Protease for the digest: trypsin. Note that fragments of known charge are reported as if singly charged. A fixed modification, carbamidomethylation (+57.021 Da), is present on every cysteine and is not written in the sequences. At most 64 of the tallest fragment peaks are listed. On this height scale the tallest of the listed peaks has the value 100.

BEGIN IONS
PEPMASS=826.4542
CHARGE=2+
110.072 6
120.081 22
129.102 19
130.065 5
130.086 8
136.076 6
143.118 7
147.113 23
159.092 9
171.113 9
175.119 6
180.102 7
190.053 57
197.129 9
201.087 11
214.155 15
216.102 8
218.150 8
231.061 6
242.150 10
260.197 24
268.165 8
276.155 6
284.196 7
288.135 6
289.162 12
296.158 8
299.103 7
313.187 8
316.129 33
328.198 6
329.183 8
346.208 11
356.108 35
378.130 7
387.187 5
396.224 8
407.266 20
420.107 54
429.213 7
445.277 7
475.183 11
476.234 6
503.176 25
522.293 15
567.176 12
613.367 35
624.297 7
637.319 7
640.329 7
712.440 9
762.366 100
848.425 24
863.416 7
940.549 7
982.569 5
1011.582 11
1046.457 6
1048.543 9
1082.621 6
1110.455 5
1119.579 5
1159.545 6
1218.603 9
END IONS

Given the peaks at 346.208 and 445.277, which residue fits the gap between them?
Delta = 99.069; match: valine (V) (residue mass 99.068).

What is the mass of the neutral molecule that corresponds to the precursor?
1650.894 Da, which is the difference m/z − 1.00728 multiplied by 2.

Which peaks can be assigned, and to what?
147.113 y1 | 218.150 y2 | 346.208 y3 | 445.277 y4 | 613.367 y6 | 712.440 y7 | 940.549 y9 | 1011.582 y10 | 1082.621 y11 | 242.150 b2 | 313.187 b3 | 129.102 y1-H2O | 130.086 y1-NH3 | 328.198 y3-H2O | 329.183 y3-NH3 | 296.158 b3-NH3 | 624.297 b6-NH3 | 214.155 a2 | 268.165 int VPA | 396.224 int PAVQ

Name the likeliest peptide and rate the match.
QLAEQAALDVPAVQAK (prob. 99%)

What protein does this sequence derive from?
Laminin subunit gamma-1 (LOC118261874, A0A9R0CTG2, Spodoptera frugiperda), residues 1399 to 1414; it is shared, with other genes numbering 1.

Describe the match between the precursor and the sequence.
Calculation gives m/z 826.4543, hence an error of -0.1 ppm.